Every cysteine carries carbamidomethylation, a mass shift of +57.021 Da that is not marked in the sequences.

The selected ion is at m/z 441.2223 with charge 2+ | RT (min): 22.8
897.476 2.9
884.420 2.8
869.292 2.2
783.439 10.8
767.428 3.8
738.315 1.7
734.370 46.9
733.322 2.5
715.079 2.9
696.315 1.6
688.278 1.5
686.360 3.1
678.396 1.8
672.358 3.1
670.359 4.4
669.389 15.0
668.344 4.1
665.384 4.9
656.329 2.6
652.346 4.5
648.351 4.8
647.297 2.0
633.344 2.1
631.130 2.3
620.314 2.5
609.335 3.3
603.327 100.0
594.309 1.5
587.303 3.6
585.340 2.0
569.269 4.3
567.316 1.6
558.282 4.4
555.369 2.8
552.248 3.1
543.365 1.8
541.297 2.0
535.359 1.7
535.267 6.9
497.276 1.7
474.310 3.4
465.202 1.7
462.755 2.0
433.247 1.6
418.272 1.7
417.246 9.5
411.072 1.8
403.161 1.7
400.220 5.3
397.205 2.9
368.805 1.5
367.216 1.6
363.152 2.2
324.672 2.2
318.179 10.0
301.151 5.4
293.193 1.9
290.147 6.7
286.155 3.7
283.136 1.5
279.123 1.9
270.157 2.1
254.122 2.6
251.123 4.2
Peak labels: a2 251.123 | int WV 286.155 | y3-NH3 301.151 | y3 318.179 | y4-NH3 400.220 | y4 417.246 | b3 465.202 | y5 603.327 | y6 734.370
Proposed peptide: FMWVNGK
Chance of being right: 0.95
Calculated monoisotopic mass: 880.4265 Da | Precursor mass error: +4.0 ppm | Bonds covered: 4 of 6

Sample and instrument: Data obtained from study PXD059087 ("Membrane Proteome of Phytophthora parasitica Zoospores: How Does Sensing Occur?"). Sample from Phytophthora nicotianae. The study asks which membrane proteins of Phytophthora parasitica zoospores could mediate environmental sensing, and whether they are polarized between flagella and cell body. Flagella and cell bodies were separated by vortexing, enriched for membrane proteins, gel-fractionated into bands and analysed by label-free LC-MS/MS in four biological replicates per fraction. The sample: material: zoospore flagella membrane fraction; time: zoospore stage; medium: V8 liquid medium, then 2% water agar for 7 days, zoospores released in water; extract: membrane-enriched (Mem-PER), SDS-PAGE gel band in-gel tryptic digest. Proteolysis was carried out with trypsin. Recorded on timsTOF Pro.